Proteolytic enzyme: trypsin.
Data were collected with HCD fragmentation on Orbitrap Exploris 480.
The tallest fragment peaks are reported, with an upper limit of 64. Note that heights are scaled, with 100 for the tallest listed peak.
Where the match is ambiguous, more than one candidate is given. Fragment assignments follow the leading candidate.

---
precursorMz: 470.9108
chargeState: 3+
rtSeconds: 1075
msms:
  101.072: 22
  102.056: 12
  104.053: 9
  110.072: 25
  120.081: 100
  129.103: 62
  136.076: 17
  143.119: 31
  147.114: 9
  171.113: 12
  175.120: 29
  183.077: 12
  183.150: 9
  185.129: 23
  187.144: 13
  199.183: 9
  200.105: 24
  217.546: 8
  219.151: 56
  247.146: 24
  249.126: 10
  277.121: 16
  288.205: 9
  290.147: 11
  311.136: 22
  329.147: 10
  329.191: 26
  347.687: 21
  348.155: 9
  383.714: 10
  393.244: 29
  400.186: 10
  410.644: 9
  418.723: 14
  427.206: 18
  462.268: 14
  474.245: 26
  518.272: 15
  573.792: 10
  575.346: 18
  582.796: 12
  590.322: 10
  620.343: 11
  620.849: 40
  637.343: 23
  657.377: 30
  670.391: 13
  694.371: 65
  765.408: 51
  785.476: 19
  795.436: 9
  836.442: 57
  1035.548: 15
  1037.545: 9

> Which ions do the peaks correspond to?
Q immonium	101.072
E immonium	102.056
H immonium	110.072
F immonium	120.081
y1	175.120
int AQ	200.105
a2	219.151
b2	247.146
int FE-CO	249.126
int FE	277.121
y2	290.147
int EAQ-H2O	311.136
int EAQ	329.147
y6++	347.687
int FEA	348.155
int EAQA	400.186
y8++	418.723
y3	427.206
y9-NH3++	474.245
y10++	518.272
y11-H2O++	573.792
y11++	582.796
y5	637.343
y6	694.371
y7	765.408
y8	836.442
y10	1035.548

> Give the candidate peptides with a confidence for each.
  VFEAQAAGPLHDR (prob. 0.99)